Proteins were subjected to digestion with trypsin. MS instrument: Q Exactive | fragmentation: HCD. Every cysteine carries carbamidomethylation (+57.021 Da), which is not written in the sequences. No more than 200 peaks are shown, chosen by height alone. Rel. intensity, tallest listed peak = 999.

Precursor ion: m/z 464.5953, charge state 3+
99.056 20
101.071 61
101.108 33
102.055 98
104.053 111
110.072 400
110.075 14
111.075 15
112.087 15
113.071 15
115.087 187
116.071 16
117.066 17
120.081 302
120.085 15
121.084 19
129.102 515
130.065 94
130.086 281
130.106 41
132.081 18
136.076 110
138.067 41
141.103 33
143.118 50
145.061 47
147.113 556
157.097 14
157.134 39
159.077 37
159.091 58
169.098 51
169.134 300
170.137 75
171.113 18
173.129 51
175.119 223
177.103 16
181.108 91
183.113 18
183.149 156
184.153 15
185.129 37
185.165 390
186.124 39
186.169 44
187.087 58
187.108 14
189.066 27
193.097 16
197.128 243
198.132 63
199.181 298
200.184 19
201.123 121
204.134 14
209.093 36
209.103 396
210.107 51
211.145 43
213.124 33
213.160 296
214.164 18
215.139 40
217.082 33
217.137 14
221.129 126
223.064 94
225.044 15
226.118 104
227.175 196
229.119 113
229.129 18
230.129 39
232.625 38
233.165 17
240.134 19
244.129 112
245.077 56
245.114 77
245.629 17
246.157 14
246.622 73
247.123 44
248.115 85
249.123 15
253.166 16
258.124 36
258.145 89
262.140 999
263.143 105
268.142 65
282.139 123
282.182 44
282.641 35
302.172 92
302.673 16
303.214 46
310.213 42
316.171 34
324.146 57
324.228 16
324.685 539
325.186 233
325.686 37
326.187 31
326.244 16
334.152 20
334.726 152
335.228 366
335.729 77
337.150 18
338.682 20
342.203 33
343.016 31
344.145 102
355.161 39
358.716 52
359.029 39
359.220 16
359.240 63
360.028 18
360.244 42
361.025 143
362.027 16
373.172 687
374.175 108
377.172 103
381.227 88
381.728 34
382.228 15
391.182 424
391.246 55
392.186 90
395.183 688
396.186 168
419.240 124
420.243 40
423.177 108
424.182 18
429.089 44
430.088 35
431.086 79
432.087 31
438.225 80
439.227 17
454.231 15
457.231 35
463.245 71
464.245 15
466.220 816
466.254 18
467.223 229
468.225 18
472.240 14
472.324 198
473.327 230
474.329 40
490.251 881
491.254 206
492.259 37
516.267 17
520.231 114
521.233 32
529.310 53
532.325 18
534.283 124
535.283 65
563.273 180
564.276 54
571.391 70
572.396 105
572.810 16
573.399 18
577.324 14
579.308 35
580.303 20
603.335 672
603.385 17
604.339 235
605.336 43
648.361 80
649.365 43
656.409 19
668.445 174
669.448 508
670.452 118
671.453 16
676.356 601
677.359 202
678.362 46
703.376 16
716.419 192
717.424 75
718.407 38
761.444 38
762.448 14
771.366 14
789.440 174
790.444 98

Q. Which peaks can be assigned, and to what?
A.
mz,ion
147.113,y1
262.140,y2
391.182,y3
490.251,y4
245.629,y4(2+)
603.335,y5
302.172,y5(2+)
716.419,y6
358.716,y6(2+)
258.124,b2
395.183,b3
466.220,b4
563.273,b5
282.139,b5(2+)
676.356,b6
338.682,b6(2+)
789.440,b7
129.102,y1-18
130.086,y1-17
244.129,y2-18
245.114,y2-17
373.172,y3-18
187.087,y3-18(2+)
472.240,y4-18
377.172,b3-18
230.129,a2
438.225,a4
648.361,a6
761.444,a7
141.103,int AP-28
169.098,int AP
181.108,int HA-28
183.149,int PI-28
185.165,int IV-28
199.181,int II-28
201.123,int VE-28
209.103,int HA
211.145,int PI
213.160,int IV
217.082,int ED-28
227.175,int II
229.119,int VE
245.077,int ED
282.182,int API
324.146,int WH
324.228,int PII
326.244,int IIV
342.203,int IVE
344.145,int VED
419.240,int HAPI
457.231,int IVED
101.108,imm. K
102.055,imm. E
110.072,imm. H
159.091,imm. W
111.075,imm. H M+1
130.106,y1-18 M+1
184.153,int PI-28 M+1
186.169,int IV-28 M+1
200.184,int II-28 M+1
210.107,int HA M+1
214.164,int IV M+1
263.143,y2 M+1
282.641,b5(2+) M+1
302.673,y5(2+) M+1
359.220,y6(2+) M+1
374.175,y3-18 M+1
392.186,y3 M+1
396.186,b3 M+1
420.243,int HAPI M+1
439.227,a4 M+1
467.223,b4 M+1
468.225,b4 M+2
491.254,y4 M+1
492.259,y4 M+2
564.276,b5 M+1
604.339,y5 M+1
649.365,a6 M+1
677.359,b6 M+1
678.362,b6 M+2
717.424,y6 M+1
762.448,a7 M+1
790.444,b7 M+1

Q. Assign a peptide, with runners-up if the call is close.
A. {"AWHAPIIIVEDK": "99%"}
Likely also present: SGLPVIIAR (2+), giving b2 145.061, y1 175.119, y2 246.157, b3 258.145, y3 359.240, y4 472.324, y5 571.391, y6 668.445